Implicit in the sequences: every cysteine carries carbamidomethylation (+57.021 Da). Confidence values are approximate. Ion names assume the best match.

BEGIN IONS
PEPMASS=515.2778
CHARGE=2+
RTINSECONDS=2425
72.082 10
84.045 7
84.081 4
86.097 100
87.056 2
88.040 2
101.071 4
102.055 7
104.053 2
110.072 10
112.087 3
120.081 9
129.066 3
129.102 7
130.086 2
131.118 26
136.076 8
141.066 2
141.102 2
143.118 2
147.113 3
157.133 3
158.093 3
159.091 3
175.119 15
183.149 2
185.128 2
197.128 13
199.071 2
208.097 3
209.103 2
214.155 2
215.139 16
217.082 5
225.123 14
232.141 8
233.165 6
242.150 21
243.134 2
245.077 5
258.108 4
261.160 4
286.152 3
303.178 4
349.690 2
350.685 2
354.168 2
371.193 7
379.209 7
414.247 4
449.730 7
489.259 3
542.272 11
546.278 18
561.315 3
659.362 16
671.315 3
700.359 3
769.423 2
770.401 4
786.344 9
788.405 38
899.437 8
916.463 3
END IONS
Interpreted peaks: y1+ +R (175.12); y2+ +Q (303.18); y3+ +W (489.26); y4+ +G (546.28); y5+ +L (659.36); y6+ +E (788.41); y7+ +Q (916.46); b2+ +LQ (242.15); b3+ +E (371.19); y1-NH3+ (158.09); y2-NH3+ (286.15); y6-H2O+ (770.40); y7-NH3+ (899.44); y7-H2O++ (449.73); b2-NH3+ (225.12); b3-NH3+ (354.17); a2+ (214.16); internal EL-CO (215.14); internal EL (243.13); internal QE (258.11); immonium E-H2O (84.05); immonium L/I (86.10); immonium Q (101.07); immonium E (102.06); immonium R-NH3 (112.09); immonium W (159.09)
Interpretation: LQELGWQR [confident]
Mods: none; Theoretical neutral mass: 1028.5403 Da; Mass error: +0.7 ppm; Explained intensity: 62%; Bond coverage: 7 of 7; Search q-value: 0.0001; Residues the ladder does not order: none

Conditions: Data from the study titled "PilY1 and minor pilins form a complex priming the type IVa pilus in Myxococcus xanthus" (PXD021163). The sample comes from Myxococcus xanthus DK 1622. Recorded for this sample: strain: DK1622 derivative. The sample was digested using trypsin. Instrument | Q Exactive.